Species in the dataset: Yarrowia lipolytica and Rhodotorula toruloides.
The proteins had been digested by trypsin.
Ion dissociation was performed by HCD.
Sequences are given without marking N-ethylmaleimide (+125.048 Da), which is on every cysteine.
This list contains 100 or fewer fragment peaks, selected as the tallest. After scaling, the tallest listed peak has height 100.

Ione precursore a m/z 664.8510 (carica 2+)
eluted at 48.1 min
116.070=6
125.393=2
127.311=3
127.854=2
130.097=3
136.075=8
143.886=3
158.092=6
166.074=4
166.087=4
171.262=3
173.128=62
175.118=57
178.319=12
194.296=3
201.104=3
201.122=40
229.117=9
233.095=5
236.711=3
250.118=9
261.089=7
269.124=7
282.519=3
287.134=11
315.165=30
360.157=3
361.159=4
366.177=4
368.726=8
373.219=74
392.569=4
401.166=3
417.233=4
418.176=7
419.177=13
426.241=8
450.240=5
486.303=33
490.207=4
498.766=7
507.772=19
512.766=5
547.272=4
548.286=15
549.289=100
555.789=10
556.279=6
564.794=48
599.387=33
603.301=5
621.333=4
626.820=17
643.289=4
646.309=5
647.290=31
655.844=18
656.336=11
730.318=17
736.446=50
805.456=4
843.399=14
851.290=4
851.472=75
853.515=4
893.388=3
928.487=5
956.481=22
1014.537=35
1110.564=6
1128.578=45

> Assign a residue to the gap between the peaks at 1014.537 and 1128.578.
Gap: 114.041 | Match: asparagine (N) | Residue mass: 114.043

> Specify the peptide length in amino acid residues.
Peptide length = 11 residues.

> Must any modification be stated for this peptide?
Yes. What should be reported: deamidation on N5.

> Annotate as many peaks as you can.
- y1 +R, 175.118
- y3 +PT, 373.219
- y4 +L, 486.303
- y5 +L, 599.387
- y6 +H, 736.446
- y6 2+, 368.726
- y7 +N[+0.9840], 851.472
- y7 2+, 426.241
- y8 +Y, 1014.537
- y8 2+, 507.772
- y9 +N, 1128.578
- y9 2+, 564.794
- y10 2+ +I, 621.333
- b2 +SI, 201.122
- b3 +N, 315.165
- b6 +YN[+0.9840]H, 730.318
- b7 +L, 843.399
- b8 +L, 956.481
- y1-NH3, 158.092
- y7-H2O 2+, 417.233
- y8-H2O 2+, 498.766
- y9-H2O, 1110.564
- y9-H2O 2+, 555.789
- y9-NH3 2+, 556.279
- a2, 173.128
- a8, 928.487
- precursor-H2O 2+, 655.844
- precursor-NH3 2+, 656.336
- int. N[+0.9840]HL, 366.177
- immonium Y, 136.075

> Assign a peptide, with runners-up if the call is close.
SINYN[+0.9840]HLLPTR (prob. 99%)

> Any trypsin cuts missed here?
Count: 0.

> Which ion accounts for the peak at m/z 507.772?
The signal at m/z 507.772 is annotated y8 2+: the last 8 residues (YNHLLPTR), charge 2+.

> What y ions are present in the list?
y1, y3, y4, y5, y6, y7, y8, y9 and y10.